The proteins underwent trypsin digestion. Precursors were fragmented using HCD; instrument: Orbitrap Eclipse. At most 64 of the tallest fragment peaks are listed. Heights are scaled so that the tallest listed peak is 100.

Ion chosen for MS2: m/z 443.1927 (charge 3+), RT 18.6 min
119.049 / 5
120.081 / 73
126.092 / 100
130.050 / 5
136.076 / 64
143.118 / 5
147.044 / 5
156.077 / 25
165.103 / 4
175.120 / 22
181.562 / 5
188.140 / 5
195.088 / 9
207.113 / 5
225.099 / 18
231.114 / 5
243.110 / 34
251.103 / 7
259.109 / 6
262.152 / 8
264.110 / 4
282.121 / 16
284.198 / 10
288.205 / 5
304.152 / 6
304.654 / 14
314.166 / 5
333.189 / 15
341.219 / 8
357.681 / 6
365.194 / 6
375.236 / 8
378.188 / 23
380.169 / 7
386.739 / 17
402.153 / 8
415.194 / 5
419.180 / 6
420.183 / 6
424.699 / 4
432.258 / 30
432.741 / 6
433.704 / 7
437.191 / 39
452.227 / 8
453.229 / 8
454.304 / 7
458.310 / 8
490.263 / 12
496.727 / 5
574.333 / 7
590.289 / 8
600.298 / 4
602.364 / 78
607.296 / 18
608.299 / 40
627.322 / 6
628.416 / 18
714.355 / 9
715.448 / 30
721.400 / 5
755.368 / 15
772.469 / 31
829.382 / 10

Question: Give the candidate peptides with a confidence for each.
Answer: YGDYDSHDISR (near certain, 99%)

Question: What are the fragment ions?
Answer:
m/z 175.120: y1
m/z 262.152: y2
m/z 375.236: y3
m/z 490.263: y4
m/z 627.322: y5
m/z 314.166: y5²⁺
m/z 714.355: y6
m/z 357.681: y6²⁺
m/z 829.382: y7
m/z 415.194: y7²⁺
m/z 496.727: y8²⁺
m/z 437.191: prec-H2O³⁺
m/z 136.076: Imm-Y

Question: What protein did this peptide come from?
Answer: Pre-mRNA-splicing factor 8 (PRP8, P33334), residues 1740 to 1750.

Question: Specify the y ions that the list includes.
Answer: y1, y2, y3, y4, y5, y6, y7 and y8.